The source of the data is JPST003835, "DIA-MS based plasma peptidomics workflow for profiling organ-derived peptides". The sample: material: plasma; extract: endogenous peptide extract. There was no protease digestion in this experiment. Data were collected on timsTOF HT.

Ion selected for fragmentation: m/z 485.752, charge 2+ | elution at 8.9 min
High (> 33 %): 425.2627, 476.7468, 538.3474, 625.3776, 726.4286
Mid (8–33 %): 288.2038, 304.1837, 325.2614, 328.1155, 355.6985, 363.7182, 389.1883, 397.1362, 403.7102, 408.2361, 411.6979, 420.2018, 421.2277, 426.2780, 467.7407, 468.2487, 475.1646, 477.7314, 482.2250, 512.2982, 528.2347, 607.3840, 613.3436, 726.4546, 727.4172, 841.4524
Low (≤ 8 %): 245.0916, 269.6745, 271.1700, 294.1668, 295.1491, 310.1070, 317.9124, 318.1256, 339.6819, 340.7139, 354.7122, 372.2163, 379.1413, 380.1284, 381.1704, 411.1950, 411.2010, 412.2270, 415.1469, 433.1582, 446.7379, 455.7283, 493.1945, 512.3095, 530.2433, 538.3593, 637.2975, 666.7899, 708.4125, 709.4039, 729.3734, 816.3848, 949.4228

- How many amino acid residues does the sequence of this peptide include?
  Residues: 8.

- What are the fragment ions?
  288.2038 = y2 +RL | 425.2627 = y3 +H | 538.3474 = y4 +I | 269.6745 = y4^2 | 625.3776 = y5 +S | 726.4286 = y6 +T | 363.7182 = y6^2 | 841.4524 = y7 +D | 421.2277 = y7^2 | 433.1582 = b4 | 420.2018 = b7^2 +IHR | 408.2361 = y3-17 | 304.1837 = y5-18^2 | 708.4125 = y6-18 | 709.4039 = y6-17 | 354.7122 = y6-18^2 | 412.2270 = y7-18^2 | 328.1155 = b3-18 | 415.1469 = b4-18 | 528.2347 = b5-18 | 411.2010 = b7-18^2 | 411.6979 = b7-17^2 | 318.1256 = a3 | 476.7468 = precursor-18^2 | 294.1668 = internal HR

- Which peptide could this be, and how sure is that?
  EDTSIHRL (high)

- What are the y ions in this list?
  y2, y3, y4, y5, y6 and y7.